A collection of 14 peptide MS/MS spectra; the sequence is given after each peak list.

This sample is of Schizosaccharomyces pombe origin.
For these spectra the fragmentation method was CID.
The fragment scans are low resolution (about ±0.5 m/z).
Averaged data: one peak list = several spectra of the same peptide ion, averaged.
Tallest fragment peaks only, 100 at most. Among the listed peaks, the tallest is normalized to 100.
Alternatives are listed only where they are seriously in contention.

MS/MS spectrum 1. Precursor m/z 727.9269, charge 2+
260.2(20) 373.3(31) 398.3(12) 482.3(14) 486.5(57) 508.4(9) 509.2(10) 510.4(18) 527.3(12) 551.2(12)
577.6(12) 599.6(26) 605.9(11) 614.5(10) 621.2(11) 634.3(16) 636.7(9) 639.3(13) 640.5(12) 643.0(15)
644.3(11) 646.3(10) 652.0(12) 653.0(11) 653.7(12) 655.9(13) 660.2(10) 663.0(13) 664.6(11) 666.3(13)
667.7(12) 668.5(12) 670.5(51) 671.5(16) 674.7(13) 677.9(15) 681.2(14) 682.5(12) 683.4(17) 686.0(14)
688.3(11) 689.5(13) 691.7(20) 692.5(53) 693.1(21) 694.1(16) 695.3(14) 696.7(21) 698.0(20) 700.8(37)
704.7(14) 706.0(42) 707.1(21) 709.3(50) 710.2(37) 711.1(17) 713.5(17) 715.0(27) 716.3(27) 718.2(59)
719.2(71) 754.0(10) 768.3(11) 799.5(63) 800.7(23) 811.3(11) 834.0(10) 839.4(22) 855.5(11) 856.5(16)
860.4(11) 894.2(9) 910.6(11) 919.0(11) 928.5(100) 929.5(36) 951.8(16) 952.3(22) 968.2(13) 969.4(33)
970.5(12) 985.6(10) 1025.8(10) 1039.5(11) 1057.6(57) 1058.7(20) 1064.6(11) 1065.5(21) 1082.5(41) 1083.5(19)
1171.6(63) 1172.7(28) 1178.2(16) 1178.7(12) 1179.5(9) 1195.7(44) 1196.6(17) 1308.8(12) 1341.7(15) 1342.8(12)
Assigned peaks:
| m/z | ion |
|---|---|
| 260.2 | y2 |
| 373.3 | y3 |
| 486.5 | y4 |
| 599.6 | y5 |
| 670.5 | y6 |
| 799.5 | y7 |
| 928.5 | y8 |
| 1057.6 | y9 |
| 1171.6 | y10 |
| 643.0 | y11++ |
| 1341.7 | y12 |
| 398.3 | b4 |
| 527.3 | b5 |
| 856.5 | b8 |
| 969.4 | b9 |
| 1082.5 | b10 |
| 1195.7 | b11 |
| 1308.8 | b12 |
| 509.2 | b5-H2O |
| 639.3 | b6-NH3 |
| 768.3 | b7-NH3 |
| 839.4 | b8-NH3 |
| 1064.6 | b10-H2O |
| 1065.5 | b10-NH3 |
| 1178.7 | b11-NH3 |
| 719.2 | p-H2O++ |
| 671.5 | y6 isotope |
| 929.5 | y8 isotope |
| 970.5 | b9 isotope |
| 1058.7 | y9 isotope |
| 1083.5 | b10 isotope |
| 1172.7 | y10 isotope |
| 1179.5 | b11-NH3 isotope |
| 1196.6 | b11 isotope |
| 1342.8 | y12 isotope |
Proposed peptide: IGLNEEEALLIIK
Conf.: almost certain
Next best: none in contention
Protein: SWI/SNF chromatin-remodeling complex subunit snf22 (snf22, O94421)

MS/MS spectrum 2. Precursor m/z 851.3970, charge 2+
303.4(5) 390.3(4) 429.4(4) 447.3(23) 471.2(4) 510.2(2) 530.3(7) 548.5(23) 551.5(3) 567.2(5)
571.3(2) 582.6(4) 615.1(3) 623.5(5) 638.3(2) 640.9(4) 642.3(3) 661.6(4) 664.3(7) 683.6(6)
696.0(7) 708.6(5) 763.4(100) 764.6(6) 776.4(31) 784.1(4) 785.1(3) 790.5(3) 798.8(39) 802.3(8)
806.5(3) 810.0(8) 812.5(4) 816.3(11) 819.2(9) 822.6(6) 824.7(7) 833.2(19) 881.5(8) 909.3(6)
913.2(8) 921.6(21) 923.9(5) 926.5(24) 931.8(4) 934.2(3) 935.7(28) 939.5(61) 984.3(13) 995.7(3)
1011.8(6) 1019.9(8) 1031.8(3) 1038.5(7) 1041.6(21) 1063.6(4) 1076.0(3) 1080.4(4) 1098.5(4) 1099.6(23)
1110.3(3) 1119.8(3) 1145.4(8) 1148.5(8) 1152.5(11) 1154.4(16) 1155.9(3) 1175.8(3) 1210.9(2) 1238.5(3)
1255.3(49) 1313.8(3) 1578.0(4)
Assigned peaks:
| m/z | ion |
|---|---|
| 303.4 | y2 |
| 390.3 | y3 |
| 447.3 | y4 |
| 548.5 | y5 |
| 661.6 | y6 |
| 776.4 | y7 |
| 939.5 | y8 |
| 1038.5 | y9 |
| 1152.5 | y10 |
| 640.9 | y11++ |
| 664.3 | b5 |
| 763.4 | b6 |
| 926.5 | b7 |
| 1041.6 | b8 |
| 1154.4 | b9 |
| 1255.3 | b10 |
| 429.4 | y4-H2O |
| 530.3 | y5-H2O |
| 921.6 | y8-H2O |
| 909.3 | b7-NH3 |
| 1238.5 | b10-NH3 |
| 764.6 | b6 isotope |
Proposed peptide: E[Glu->pyro-Glu]YFQNVYDLTGSQR
Conf.: almost certain
Next best: none in contention
Protein: Fatty acid synthase subunit beta (fas1, Q9UUG0)

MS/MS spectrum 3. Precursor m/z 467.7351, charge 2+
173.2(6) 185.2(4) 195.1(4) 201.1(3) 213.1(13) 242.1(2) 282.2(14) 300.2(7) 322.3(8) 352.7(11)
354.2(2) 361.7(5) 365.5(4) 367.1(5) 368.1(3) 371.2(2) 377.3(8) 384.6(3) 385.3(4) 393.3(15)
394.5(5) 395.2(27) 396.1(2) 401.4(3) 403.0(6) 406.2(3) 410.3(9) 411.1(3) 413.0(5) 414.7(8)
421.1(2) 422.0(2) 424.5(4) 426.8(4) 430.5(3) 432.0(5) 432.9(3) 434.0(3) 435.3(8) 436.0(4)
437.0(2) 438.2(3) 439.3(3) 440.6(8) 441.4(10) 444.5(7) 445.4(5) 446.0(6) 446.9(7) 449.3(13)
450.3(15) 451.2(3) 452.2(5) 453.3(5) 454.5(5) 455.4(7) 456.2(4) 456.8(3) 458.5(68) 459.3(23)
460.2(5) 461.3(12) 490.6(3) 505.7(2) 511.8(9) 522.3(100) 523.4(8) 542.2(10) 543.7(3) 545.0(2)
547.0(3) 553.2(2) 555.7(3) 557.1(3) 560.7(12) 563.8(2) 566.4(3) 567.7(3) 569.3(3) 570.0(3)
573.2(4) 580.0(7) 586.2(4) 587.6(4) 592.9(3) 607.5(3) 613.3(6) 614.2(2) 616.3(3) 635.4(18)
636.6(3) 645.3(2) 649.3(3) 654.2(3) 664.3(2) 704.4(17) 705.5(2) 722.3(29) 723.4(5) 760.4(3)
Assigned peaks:
| m/z | ion |
|---|---|
| 322.3 | y2 |
| 393.3 | y3 |
| 522.3 | y4 |
| 635.4 | y5 |
| 722.3 | y6 |
| 410.3 | y7++ |
| 213.1 | b2 |
| 300.2 | b3 |
| 542.2 | b5 |
| 613.3 | b6 |
| 760.4 | b7 |
| 704.4 | y6-H2O |
| 352.7 | y6-H2O++ |
| 195.1 | b2-H2O |
| 282.2 | b3-H2O |
| 395.2 | b4-H2O |
| 458.5 | p-H2O++ |
| 396.1 | b4-H2O isotope |
| 523.4 | y4 isotope |
| 614.2 | b6 isotope |
| 636.6 | y5 isotope |
| 705.5 | y6-H2O isotope |
| 723.4 | y6 isotope |
Proposed peptide: DPSIEAFR
Conf.: almost certain
Next best: none in contention
Protein: Uncharacterized protein C12G12.09 (SPAC12G12.09, Q09872)

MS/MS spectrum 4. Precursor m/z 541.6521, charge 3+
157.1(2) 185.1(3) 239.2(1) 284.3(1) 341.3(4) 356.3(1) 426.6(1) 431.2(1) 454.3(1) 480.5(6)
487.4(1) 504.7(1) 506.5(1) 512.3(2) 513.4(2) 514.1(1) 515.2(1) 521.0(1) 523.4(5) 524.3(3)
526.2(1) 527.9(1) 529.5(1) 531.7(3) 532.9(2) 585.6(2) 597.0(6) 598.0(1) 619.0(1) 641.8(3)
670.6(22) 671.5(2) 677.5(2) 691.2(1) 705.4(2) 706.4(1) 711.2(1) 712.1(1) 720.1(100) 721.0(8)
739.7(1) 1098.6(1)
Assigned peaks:
| m/z | ion |
|---|---|
| 341.3 | y3 |
| 597.0 | y10++ |
| 670.6 | y11++ |
| 720.1 | y12++ |
| 480.5 | y12+++ |
| 185.1 | b2 |
| 641.8 | b11++ |
Proposed peptide: AIVFLNLHNFIPPK
Conf.: highly likely
Next best: none in contention
Protein: CRAL-TRIO domain-containing protein C365.01 (SPBC365.01, Q9UUC2)

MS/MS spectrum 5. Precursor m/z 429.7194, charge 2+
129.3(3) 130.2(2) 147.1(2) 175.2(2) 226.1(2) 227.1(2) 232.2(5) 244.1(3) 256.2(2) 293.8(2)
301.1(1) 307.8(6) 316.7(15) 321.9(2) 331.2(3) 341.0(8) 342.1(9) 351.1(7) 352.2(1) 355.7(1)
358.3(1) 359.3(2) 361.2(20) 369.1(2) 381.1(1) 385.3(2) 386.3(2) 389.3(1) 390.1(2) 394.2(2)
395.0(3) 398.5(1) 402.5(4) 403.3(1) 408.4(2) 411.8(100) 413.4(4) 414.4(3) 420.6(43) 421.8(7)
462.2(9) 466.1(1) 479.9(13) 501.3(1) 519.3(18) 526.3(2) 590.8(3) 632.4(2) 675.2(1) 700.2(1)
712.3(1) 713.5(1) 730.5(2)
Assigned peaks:
| m/z | ion |
|---|---|
| 175.2 | y1 |
| 232.2 | y2 |
| 361.2 | y3 |
| 462.2 | y4 |
| 519.3 | y5 |
| 632.4 | y6 |
| 316.7 | y6++ |
| 420.6 | p-H2O++ |
Proposed peptide: EPIGTEGR
Conf.: almost certain
Next best: none in contention
Protein: Glucose-6-phosphate 1-dehydrogenase (zwf1, O00091)

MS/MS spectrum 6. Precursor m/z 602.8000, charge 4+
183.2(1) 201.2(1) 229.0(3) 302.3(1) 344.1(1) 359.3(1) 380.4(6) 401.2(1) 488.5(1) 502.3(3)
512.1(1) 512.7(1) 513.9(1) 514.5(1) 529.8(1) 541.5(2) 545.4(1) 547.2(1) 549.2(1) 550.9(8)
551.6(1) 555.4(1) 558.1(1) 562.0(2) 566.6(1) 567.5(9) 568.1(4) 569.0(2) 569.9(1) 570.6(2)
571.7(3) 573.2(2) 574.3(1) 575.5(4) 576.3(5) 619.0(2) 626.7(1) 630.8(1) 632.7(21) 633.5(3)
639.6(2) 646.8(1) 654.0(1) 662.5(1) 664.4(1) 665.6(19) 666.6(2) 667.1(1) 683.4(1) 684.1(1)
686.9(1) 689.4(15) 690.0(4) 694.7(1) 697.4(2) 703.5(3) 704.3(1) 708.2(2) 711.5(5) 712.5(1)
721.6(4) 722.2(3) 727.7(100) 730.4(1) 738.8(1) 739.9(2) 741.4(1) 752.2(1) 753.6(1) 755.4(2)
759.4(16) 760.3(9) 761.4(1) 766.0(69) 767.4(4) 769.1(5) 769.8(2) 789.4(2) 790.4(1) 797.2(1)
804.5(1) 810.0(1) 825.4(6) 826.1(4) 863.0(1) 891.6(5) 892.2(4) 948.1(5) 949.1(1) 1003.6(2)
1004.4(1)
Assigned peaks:
| m/z | ion |
|---|---|
| 575.5 | y5 |
| 759.4 | y7 |
| 380.4 | y7++ |
| 1003.6 | y9 |
| 502.3 | y9++ |
| 639.6 | y11++ |
| 891.6 | y15++ |
| 948.1 | y16++ |
| 632.7 | y16+++ |
| 665.6 | y17+++ |
| 689.4 | y18+++ |
| 727.7 | y19+++ |
| 766.0 | y20+++ |
| 703.5 | b12++ |
| 825.4 | b14++ |
| 760.3 | y7 isotope |
| 1004.4 | y9 isotope |
Proposed peptide: IDDAVIGFYHHHPFPSSEIAR
Conf.: almost certain
Next best: none in contention
Protein: Trehalose-phosphatase (tpp1, P78875)

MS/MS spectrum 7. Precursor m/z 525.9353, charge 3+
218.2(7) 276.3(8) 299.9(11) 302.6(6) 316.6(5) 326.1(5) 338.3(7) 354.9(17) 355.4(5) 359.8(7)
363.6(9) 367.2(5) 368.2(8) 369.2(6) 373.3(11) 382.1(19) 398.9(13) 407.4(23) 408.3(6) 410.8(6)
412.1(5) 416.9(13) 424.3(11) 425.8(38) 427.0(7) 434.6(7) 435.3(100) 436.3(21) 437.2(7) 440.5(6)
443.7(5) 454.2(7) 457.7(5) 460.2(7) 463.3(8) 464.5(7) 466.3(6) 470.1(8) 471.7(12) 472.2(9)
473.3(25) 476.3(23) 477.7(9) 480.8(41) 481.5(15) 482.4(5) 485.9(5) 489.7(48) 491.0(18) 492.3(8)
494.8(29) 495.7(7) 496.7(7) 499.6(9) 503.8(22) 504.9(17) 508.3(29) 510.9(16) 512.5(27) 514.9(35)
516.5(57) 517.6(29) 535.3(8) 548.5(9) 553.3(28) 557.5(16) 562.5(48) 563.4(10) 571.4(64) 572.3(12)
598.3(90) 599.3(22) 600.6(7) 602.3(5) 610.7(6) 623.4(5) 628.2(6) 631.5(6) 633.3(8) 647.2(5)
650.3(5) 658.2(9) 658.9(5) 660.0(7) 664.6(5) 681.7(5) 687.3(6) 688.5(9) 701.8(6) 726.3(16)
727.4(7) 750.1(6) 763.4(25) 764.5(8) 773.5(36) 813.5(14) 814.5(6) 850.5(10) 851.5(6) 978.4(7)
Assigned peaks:
| m/z | ion |
|---|---|
| 338.3 | y2 |
| 435.3 | y3 |
| 598.3 | y4 |
| 299.9 | y4++ |
| 726.3 | y5 |
| 813.5 | y6 |
| 407.4 | y6++ |
| 512.5 | y8++ |
| 367.2 | b4 |
| 454.2 | b5 |
| 553.3 | b6 |
| 650.3 | b7 |
| 763.4 | b8 |
| 382.1 | b8++ |
| 850.5 | b9 |
| 425.8 | b9++ |
| 978.4 | b10 |
| 489.7 | b10++ |
| 571.4 | b11++ |
| 535.3 | b6-H2O |
| 373.3 | b8-H2O++ |
| 416.9 | b9-H2O++ |
| 480.8 | b10-H2O++ |
| 436.3 | y3 isotope |
| 599.3 | y4 isotope |
| 727.4 | y5 isotope |
| 764.5 | b8 isotope |
| 814.5 | y6 isotope |
| 851.5 | b9 isotope |
Proposed peptide: ASAHSVPLSQYPYR
Conf.: almost certain
Next best: none in contention
Protein: Transport protein particle subunit trs31 (trs31, Q9P7N9)

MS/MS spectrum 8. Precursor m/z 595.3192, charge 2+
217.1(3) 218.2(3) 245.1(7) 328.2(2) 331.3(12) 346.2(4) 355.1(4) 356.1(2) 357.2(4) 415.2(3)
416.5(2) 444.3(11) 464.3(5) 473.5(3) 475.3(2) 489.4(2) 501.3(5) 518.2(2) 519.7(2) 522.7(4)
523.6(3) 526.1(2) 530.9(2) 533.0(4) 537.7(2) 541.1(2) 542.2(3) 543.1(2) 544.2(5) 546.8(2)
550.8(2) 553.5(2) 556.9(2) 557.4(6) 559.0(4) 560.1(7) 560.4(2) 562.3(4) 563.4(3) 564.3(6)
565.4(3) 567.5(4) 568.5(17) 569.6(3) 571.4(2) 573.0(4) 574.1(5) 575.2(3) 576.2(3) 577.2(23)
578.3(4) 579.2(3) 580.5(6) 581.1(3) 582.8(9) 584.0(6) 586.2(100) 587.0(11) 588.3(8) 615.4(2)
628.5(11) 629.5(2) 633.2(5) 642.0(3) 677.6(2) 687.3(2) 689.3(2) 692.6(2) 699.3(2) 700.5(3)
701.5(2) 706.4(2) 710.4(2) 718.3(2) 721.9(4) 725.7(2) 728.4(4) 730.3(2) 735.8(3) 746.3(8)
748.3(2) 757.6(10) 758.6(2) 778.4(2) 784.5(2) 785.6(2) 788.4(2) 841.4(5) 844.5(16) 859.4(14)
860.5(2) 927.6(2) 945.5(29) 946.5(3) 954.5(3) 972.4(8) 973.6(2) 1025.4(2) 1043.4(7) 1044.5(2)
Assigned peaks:
| m/z | ion |
|---|---|
| 331.3 | y3 |
| 444.3 | y4 |
| 557.4 | y5 |
| 628.5 | y6 |
| 757.6 | y7 |
| 844.5 | y8 |
| 945.5 | y9 |
| 245.1 | b2 |
| 346.2 | b3 |
| 562.3 | b5 |
| 633.2 | b6 |
| 746.3 | b7 |
| 859.4 | b8 |
| 972.4 | b9 |
| 415.2 | b4-H2O |
| 544.2 | b5-H2O |
| 728.4 | b7-H2O |
| 841.4 | b8-H2O |
| 954.5 | b9-H2O |
| 217.1 | a2 |
| 586.2 | p-H2O++ |
| 629.5 | y6 isotope |
| 758.6 | y7 isotope |
| 860.5 | b8 isotope |
| 946.5 | y9 isotope |
| 973.6 | b9 isotope |
Proposed peptide: DETSEALILAK
Conf.: almost certain
Next best: none in contention
Protein: Probable assembly chaperone of rpl4 (SPBC16D10.01c, Q1MTN8)

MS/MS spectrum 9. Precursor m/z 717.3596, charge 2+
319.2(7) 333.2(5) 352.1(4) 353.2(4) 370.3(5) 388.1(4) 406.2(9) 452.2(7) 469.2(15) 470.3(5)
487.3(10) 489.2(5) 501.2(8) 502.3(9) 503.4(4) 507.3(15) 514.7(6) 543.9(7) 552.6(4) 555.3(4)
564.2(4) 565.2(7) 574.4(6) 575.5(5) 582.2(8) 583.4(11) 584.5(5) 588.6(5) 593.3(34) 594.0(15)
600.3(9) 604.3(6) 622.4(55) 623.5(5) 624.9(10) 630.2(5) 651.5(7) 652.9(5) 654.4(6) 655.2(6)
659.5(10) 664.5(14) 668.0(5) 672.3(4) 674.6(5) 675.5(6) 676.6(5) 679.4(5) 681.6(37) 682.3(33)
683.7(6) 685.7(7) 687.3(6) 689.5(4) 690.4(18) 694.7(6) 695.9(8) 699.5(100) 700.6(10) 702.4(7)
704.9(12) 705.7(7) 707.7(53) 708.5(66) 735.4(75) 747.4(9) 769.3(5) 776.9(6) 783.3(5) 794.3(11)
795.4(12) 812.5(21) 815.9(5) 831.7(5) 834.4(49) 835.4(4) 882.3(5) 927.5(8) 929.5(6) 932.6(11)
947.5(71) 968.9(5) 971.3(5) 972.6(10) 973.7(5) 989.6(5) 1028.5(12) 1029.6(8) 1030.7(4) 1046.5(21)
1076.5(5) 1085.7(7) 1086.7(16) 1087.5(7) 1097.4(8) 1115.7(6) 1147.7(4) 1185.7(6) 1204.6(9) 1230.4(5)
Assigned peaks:
| m/z | ion |
|---|---|
| 319.2 | y3 |
| 406.2 | y4 |
| 507.3 | y5 |
| 622.4 | y6 |
| 735.4 | y7 |
| 834.4 | y8 |
| 947.5 | y9 |
| 1046.5 | y10 |
| 1147.7 | y11 |
| 1204.6 | y12 |
| 487.3 | b5 |
| 600.3 | b6 |
| 699.5 | b7 |
| 812.5 | b8 |
| 927.5 | b9 |
| 1028.5 | b10 |
| 1115.7 | b11 |
| 604.3 | y6-H2O |
| 929.5 | y9-H2O |
| 594.0 | y12-H2O++ |
| 370.3 | b4-H2O |
| 469.2 | b5-H2O |
| 582.2 | b6-H2O |
| 583.4 | b6-NH3 |
| 682.3 | b7-NH3 |
| 795.4 | b8-NH3 |
| 708.5 | p-H2O++ |
| 584.5 | b6-NH3 isotope |
| 623.5 | y6 isotope |
| 700.6 | b7 isotope |
| 835.4 | y8 isotope |
| 1029.6 | b10 isotope |
Proposed peptide: DNGTVLVLDTSDGK
Conf.: almost certain
Next best: none in contention
Protein: Shk1 kinase-binding protein 15 (skb15, O74453)

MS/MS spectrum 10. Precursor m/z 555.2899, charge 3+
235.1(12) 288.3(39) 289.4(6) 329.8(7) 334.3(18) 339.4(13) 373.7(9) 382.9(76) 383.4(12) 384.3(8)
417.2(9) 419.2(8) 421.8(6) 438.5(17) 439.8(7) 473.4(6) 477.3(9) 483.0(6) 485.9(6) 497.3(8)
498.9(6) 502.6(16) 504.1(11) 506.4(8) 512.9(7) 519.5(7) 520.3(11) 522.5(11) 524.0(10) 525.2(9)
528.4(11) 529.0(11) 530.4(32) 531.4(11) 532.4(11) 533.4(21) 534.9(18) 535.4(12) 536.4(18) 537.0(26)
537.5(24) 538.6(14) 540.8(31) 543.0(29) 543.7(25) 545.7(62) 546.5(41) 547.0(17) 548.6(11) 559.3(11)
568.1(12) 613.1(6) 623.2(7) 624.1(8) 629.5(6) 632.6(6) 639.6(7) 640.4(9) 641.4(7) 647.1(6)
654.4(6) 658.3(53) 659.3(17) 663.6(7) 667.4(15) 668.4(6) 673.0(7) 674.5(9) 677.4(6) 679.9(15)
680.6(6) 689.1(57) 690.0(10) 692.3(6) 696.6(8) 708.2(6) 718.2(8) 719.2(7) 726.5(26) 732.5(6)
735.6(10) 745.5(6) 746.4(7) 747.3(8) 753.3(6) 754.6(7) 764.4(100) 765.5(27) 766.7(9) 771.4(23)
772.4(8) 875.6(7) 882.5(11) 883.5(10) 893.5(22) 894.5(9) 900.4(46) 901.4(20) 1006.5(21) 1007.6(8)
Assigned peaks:
| m/z | ion |
|---|---|
| 288.3 | y2 |
| 417.2 | y3 |
| 530.4 | y4 |
| 667.4 | y5 |
| 764.4 | y6 |
| 382.9 | y6++ |
| 893.5 | y7 |
| 1006.5 | y8 |
| 735.6 | y12++ |
| 658.3 | b6 |
| 771.4 | b7 |
| 900.4 | b8 |
| 689.1 | b12++ |
| 745.5 | b13++ |
| 746.4 | y6-H2O |
| 531.4 | y4 isotope |
| 659.3 | b6 isotope |
| 668.4 | y5 isotope |
| 765.5 | y6 isotope |
| 772.4 | b7 isotope |
| 894.5 | y7 isotope |
| 901.4 | b8 isotope |
| 1007.6 | y8 isotope |
Proposed peptide: HGSNYVIEPHLELR
Conf.: almost certain
Next best: none in contention
Protein: SAGA complex/transcription factor TFIID complex subunit Taf10 (taf10, O60171)

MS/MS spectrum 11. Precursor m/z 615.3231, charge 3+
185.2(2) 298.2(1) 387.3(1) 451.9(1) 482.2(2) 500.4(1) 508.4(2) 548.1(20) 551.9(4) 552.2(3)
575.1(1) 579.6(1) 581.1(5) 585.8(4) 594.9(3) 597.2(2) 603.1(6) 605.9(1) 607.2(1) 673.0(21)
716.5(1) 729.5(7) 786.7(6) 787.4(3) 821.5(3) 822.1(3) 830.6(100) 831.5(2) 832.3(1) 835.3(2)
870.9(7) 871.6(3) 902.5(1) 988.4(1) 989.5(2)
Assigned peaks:
| m/z | ion |
|---|---|
| 551.9 | y9++ |
| 673.0 | y11++ |
| 729.5 | y12++ |
| 787.4 | y13++ |
| 830.6 | y14++ |
| 821.5 | y14-H2O++ |
| 548.1 | y14-H2O+++ |
| 482.2 | b5-H2O |
Proposed peptide: ALSDILESIGELQHYR
Conf.: almost certain
Next best: none in contention
Protein: Probable oligoribonuclease (rex2, O94626)

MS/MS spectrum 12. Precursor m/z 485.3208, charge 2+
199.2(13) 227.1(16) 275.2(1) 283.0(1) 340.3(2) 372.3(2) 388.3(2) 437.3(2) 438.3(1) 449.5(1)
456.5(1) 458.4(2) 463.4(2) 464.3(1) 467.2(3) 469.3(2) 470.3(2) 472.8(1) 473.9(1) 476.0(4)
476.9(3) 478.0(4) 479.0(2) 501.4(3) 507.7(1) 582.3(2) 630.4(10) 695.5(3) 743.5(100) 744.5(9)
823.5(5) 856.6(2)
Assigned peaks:
| m/z | ion |
|---|---|
| 275.2 | y2 |
| 388.3 | y3 |
| 501.4 | y4 |
| 630.4 | y5 |
| 743.5 | y6 |
| 856.6 | y7 |
| 227.1 | b2 |
| 340.3 | b3 |
| 469.3 | b4 |
| 582.3 | b5 |
| 695.5 | b6 |
| 823.5 | b7 |
| 199.2 | a2 |
| 744.5 | y6 isotope |
Proposed peptide: IILEILQK
Conf.: almost certain
Next best: none in contention
Protein: Ribosome maturation protein sdo1 (sdo1, O14179)

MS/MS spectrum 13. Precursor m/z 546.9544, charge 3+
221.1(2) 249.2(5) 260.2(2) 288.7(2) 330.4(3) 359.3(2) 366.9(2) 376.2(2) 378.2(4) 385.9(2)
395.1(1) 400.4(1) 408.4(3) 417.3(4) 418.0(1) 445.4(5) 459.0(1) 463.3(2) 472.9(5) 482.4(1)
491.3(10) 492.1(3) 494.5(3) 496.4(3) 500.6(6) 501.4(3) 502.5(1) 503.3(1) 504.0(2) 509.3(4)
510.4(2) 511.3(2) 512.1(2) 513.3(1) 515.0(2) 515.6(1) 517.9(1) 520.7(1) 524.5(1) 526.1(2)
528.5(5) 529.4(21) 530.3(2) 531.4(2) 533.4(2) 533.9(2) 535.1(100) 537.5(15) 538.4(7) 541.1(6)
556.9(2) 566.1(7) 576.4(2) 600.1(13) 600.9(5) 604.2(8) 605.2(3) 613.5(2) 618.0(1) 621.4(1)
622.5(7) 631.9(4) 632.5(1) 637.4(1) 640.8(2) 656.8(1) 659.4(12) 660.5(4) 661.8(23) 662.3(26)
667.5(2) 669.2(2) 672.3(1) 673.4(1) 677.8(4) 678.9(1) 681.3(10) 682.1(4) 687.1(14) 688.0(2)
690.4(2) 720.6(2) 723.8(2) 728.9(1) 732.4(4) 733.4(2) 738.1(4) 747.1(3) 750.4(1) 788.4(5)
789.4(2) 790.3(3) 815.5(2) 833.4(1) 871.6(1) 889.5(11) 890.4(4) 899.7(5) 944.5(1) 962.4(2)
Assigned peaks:
| m/z | ion |
|---|---|
| 260.2 | y2 |
| 359.3 | y3 |
| 496.4 | y4 |
| 659.4 | y5 |
| 788.4 | y6 |
| 889.5 | y7 |
| 445.4 | y7++ |
| 687.1 | y11++ |
| 690.4 | b11++ |
| 378.2 | b3-H2O |
| 681.3 | b11-H2O++ |
| 660.5 | y5 isotope |
| 789.4 | y6 isotope |
| 890.4 | y7 isotope |
Proposed peptide: EHEIIQTEYHVIK
Conf.: almost certain
Next best: none in contention
Protein: Probable high-affinity hexose transporter ght8, mitochondrial (ght8, Q9P3U7)

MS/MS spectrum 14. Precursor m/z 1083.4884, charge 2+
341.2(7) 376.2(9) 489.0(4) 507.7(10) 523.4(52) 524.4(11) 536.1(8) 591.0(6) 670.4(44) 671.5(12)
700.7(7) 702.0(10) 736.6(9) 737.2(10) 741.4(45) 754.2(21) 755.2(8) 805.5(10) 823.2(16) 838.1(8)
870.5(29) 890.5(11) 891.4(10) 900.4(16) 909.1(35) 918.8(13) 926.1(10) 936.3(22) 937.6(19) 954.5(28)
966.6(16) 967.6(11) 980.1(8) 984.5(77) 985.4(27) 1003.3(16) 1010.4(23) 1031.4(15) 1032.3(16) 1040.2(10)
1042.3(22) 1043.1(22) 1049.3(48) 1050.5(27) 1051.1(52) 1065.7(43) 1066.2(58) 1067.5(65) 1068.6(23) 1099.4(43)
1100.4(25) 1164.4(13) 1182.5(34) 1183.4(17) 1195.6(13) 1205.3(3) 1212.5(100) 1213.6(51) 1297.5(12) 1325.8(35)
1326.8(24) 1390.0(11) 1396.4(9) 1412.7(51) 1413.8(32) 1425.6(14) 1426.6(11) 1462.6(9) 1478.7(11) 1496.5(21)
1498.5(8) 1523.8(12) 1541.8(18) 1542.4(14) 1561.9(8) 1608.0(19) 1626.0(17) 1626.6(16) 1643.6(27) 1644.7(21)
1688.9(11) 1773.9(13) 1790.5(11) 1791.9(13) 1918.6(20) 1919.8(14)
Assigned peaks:
| m/z | ion |
|---|---|
| 376.2 | y3 |
| 523.4 | y4 |
| 670.4 | y5 |
| 741.4 | y6 |
| 870.5 | y7 |
| 984.5 | y8 |
| 1099.4 | y9 |
| 1212.5 | y10 |
| 1325.8 | y11 |
| 1412.7 | y12 |
| 1541.8 | y13 |
| 1688.9 | y14 |
| 909.1 | y15++ |
| 966.6 | y16++ |
| 754.2 | b6 |
| 954.5 | b8 |
| 1067.5 | b9 |
| 1182.5 | b10 |
| 1425.6 | b12 |
| 1496.5 | b13 |
| 1643.6 | b14 |
| 1195.6 | y10-NH3 |
| 1523.8 | y13-H2O |
| 737.2 | b6-NH3 |
| 936.3 | b8-H2O |
| 1478.7 | b13-H2O |
| 1626.6 | b14-NH3 |
| 524.4 | y4 isotope |
| 671.5 | y5 isotope |
| 755.2 | b6 isotope |
| 985.4 | y8 isotope |
| 1068.6 | b9 isotope |
| 1100.4 | y9 isotope |
| 1183.4 | b10 isotope |
| 1213.6 | y10 isotope |
| 1326.8 | y11 isotope |
| 1413.8 | y12 isotope |
| 1426.6 | b12 isotope |
| 1644.7 | b14 isotope |
Proposed peptide: FSDQM[Oxidation]ESLIDNEAFFQTK
Conf.: almost certain
Next best: none in contention
Protein: FACT complex subunit spt16 (spt16, O94267)